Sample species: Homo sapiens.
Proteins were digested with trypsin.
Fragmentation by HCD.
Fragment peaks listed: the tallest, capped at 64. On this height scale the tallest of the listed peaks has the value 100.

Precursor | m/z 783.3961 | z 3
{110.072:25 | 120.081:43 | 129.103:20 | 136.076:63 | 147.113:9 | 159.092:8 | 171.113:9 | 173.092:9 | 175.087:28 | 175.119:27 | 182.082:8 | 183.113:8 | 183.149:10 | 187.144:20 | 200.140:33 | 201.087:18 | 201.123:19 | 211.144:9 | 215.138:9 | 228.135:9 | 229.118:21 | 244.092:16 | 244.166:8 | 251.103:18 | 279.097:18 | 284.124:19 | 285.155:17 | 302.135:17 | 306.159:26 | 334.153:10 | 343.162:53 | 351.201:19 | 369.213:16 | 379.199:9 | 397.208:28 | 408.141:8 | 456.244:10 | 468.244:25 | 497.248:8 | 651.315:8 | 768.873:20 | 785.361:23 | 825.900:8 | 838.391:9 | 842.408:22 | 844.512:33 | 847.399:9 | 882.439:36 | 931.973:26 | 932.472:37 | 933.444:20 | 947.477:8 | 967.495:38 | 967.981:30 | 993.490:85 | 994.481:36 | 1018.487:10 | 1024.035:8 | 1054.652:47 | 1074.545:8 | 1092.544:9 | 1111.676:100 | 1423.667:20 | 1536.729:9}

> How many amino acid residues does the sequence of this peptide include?
It contains 21 residues.

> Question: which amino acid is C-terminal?
K, that is, lysine.

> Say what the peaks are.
{"147.113": "y_1 +K", "993.490": "y_8", "497.248": "y_8++", "1423.667": "y_12", "768.873": "y_13++ +L", "882.439": "y_15++ +NI", "931.973": "y_16++ +V", "967.495": "y_17++ +A", "1024.035": "y_18++ +I", "201.087": "b_2 +EA", "302.135": "b_3 +T", "129.103": "y_1-H2O", "284.124": "b_3-H2O", "397.208": "b_4-H2O", "468.244": "b_5-H2O", "173.092": "a_2", "285.155": "internal AVN", "456.244": "internal NILD", "120.081": "imm(F)", "932.472": "y_16++ iso1"}

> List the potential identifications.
{"EATIAVNILDDTVPEKEESFK": "strong"}